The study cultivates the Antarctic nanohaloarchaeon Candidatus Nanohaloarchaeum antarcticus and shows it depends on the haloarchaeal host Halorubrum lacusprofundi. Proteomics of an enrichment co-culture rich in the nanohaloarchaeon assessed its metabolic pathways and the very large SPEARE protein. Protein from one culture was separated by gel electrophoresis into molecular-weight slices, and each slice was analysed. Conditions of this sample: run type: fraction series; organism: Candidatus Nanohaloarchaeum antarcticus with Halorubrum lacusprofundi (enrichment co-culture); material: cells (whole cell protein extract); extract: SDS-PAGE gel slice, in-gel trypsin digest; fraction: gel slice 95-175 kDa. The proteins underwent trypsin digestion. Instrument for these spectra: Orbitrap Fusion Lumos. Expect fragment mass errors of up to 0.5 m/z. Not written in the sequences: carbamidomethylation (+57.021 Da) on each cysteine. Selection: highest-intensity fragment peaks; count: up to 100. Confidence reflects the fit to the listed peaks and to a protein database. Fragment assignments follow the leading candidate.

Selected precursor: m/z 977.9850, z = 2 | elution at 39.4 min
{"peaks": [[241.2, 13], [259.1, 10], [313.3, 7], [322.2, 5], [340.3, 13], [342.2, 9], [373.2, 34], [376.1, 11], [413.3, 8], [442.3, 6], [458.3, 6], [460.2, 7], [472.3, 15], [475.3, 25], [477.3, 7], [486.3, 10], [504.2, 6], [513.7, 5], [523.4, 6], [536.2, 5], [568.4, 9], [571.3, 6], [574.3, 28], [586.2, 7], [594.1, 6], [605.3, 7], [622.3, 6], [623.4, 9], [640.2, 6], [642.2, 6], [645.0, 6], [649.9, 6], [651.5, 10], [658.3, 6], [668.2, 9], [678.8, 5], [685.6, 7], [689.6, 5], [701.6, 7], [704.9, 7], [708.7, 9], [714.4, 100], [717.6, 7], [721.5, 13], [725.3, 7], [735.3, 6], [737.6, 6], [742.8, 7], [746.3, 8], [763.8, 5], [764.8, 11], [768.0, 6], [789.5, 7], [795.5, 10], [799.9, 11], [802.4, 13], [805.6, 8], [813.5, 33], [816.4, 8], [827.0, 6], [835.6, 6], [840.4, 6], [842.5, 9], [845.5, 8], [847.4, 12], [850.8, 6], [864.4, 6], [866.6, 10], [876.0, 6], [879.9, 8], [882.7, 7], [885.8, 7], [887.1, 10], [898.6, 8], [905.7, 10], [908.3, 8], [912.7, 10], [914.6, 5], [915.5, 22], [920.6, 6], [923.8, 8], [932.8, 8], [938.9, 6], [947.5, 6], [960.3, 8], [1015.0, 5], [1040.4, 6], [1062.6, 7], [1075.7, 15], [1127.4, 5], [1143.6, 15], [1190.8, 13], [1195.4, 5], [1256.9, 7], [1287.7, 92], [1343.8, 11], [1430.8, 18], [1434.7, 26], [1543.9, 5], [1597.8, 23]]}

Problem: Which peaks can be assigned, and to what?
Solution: y3 +PEK at 373.2, y4 +L at 486.3, y6 +PM at 714.4, y7 +V at 813.5, y8 +V at 912.7, y9 +Y at 1075.7, y10 +D at 1190.8, y11 +P at 1287.7, y12 +F at 1434.7, y13 +Y at 1597.8, b3 +GNS at 259.1, y7-H2O at 795.5, b3-H2O at 241.2, b4-H2O at 340.3, b5-NH3 at 504.2

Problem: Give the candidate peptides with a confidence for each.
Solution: GNSVYFPDYVVPMLPEK [0.99]

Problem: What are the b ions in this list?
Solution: b3.

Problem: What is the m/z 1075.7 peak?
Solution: Ion: y9. m/z: 1075.7. Corresponds to the last 9 residues (YVVPMLPEK), charge 1+.

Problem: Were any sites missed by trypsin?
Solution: None were missed.

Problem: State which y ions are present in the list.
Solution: y3, y4, y6, y7, y8, y9, y10, y11, y12 and y13.